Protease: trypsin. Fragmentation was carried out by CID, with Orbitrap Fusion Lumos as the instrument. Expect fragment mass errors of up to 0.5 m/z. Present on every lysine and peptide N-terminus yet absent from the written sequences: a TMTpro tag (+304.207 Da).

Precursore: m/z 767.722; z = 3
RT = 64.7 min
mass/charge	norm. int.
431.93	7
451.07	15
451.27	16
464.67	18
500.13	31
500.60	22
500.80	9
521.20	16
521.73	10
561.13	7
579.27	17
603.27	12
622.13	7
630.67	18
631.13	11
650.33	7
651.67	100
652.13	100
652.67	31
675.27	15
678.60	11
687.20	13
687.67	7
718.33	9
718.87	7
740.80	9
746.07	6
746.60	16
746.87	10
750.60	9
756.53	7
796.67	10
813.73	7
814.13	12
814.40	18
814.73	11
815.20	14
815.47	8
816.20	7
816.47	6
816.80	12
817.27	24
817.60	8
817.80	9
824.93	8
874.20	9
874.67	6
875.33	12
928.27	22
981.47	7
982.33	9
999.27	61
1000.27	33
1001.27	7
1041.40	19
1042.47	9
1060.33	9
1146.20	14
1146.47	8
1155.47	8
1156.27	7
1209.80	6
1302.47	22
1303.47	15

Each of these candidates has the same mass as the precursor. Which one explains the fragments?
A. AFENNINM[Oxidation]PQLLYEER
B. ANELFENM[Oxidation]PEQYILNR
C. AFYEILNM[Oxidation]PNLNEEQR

C
Matched b and y ion counts: 2 for A, 1 for B and 14 for C.

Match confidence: confident
Assignments:
y3: 431.93
y4: 561.13
y8: 999.27
y8++: 500.13
y9: 1146.20
y10++: 630.67
y11++: 687.20
b5: 928.27
b6: 1041.40
b7: 1155.47
b8: 1302.47
b8++: 651.67
b11++: 813.73
y8 iso1: 1000.27
b6 iso1: 1042.47
b8 iso1: 1303.47